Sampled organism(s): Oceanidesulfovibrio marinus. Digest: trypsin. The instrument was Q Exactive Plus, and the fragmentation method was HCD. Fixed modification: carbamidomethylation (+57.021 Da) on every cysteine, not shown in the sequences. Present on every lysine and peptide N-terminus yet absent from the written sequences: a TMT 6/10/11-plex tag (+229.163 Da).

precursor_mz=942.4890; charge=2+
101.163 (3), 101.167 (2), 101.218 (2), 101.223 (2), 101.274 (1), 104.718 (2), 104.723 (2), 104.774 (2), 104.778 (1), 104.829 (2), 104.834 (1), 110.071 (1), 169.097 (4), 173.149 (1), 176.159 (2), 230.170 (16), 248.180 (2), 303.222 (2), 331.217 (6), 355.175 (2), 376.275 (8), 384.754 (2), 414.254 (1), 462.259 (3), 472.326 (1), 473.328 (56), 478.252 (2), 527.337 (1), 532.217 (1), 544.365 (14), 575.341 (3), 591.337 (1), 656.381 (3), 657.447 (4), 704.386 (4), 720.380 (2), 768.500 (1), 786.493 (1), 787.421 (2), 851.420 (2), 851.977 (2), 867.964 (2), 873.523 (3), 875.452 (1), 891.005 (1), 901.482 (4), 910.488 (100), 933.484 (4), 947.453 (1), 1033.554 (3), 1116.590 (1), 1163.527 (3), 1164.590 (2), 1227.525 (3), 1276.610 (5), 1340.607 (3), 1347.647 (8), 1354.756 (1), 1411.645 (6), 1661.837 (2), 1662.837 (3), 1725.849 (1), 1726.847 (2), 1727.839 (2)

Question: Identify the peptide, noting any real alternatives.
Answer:
* TM(ox)LEMCSEIAPK, very likely, 85%
* TMLEM(ox)CSEIAPK, long shot, 15%
The fragments leave the site open.

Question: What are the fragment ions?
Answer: 230.170 intact tag, 303.222 a1, 331.217 b1, 376.275 y1, 414.254 b2-CH4SO, 473.328 y2, 478.252 b2, 527.337 y3-NH3, 544.365 y3, 591.337 b3, 656.381 b4-CH4SO, 657.447 y4, 720.380 b4, 786.493 y5, 787.421 b5-CH4SO, 851.420 b5, 873.523 y6, 910.488 p-CH4SO^2, 933.484 p-H2O^2, 947.453 b6-CH4SO, 1033.554 y7, 1163.527 b8-CH4SO, 1164.590 y8, 1227.525 b8, 1276.610 y9-NH3, 1340.607 b9, 1347.647 b10-CH4SO, 1411.645 b10

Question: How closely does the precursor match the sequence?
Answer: We calculate m/z 942.4877, so the error is +1.4 ppm.

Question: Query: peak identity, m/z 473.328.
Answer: mz=473.328; ion=y2; description=the last 2 residues (PK), charge 1+

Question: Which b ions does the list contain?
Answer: b1, b2, b3, b4, b5, b8, b9 and b10.

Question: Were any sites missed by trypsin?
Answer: The peptide contains none.